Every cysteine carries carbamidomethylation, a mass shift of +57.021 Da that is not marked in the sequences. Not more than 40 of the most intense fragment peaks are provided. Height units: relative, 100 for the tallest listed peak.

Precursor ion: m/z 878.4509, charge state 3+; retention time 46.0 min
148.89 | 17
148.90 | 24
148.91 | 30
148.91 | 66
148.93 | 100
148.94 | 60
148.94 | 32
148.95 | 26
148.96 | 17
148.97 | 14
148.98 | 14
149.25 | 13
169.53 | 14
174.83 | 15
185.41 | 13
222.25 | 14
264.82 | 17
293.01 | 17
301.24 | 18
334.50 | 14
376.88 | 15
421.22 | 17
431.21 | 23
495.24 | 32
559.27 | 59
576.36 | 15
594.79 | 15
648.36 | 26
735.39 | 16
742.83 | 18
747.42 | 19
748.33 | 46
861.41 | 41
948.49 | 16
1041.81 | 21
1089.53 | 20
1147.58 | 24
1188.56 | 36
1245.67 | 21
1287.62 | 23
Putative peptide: READEFIQAGAVTVNGEVVTELGTK
Certainty: high, 90%
PTMs: none; Precursor error: -1.3 ppm; Intensity explained: 33%; Bonds covered: 9 of 24; Measured neutral mass: 2632.331 Da; Order not shown by the fragments: R1-F6, A9-G10, V14-V18, T20-K25
Fragment annotation:
b7(2+)	431.21
b8(2+)	495.24
b10(2+)	559.27
b11(2+)	594.79
y6	648.36
y7	747.42
b6	748.33
b7	861.41
b11	1188.56
y12	1245.67
b12	1287.62

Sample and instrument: Organism: Prevotella intermedia ATCC 25611 = DSM 20706. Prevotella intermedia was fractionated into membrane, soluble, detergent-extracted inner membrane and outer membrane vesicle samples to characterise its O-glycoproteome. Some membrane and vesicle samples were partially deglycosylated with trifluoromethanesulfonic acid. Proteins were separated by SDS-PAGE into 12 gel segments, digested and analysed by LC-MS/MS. Proteolysis was carried out with trypsin. What were the spectra measured on? Orbitrap Fusion Lumos.